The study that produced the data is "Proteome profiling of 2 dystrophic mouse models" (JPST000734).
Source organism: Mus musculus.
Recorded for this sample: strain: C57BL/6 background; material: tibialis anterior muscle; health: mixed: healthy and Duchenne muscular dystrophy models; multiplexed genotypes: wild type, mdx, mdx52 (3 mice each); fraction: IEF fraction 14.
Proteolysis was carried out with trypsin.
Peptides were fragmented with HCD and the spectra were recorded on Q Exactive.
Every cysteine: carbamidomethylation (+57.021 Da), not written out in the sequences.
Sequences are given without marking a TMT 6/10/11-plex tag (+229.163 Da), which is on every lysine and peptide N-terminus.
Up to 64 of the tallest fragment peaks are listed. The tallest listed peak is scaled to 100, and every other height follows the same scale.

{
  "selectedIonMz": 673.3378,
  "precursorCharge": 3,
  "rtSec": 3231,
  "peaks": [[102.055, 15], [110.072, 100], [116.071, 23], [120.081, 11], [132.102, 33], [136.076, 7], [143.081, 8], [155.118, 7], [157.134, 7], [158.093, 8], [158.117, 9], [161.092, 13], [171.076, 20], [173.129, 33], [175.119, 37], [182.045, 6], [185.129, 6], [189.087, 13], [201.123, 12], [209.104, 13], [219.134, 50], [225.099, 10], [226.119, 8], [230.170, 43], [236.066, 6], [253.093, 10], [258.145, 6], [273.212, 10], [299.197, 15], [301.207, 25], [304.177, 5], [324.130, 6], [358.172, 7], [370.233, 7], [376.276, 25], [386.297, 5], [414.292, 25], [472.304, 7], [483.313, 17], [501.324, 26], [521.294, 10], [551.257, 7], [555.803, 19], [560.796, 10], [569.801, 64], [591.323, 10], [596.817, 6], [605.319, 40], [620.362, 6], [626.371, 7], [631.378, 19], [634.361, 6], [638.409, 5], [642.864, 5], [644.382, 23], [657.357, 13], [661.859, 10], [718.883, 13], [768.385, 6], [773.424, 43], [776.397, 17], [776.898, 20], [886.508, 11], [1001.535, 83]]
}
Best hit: AISE(me)ELDHALNDM(ox)TSI 90%
PTMs: methylation on E4 and oxidation on M13
Calculated mass: 2016.9877 Da
Precursor error: +1.9 ppm
Matched intensity: 70%
Bonds covered: 14 of 15
From protein: Tropomyosin alpha-1 chain (Tpm1, P58771)
Protein positions: 269-284
Protein's organism: Mus musculus
Residues the ladder does not order: M13-T14
Fragment ions:
102.055 E immonium
110.072 H immonium
132.102 y1
157.134 internal-AL-CO
161.092 internal-TS-CO
171.076 internal-TS-H2O
185.129 internal-AL
189.087 internal-TS
201.123 y2-H2O
209.104 internal-HA
219.134 y2
225.099 internal-DH-CO
230.170 cleaved tag
253.093 internal-DH
273.212 a1
301.207 b1
324.130 internal-DHA
386.297 a2
414.292 b2
483.313 b3-H2O
501.324 b3
560.796 b8-H2O++
569.801 b8++
605.319 b9++
626.371 b4-H2O
644.382 b4
661.859 b10++
718.883 b11++
773.424 b5
776.397 b12++
776.898 b12++ iso1
886.508 b6
1001.535 b7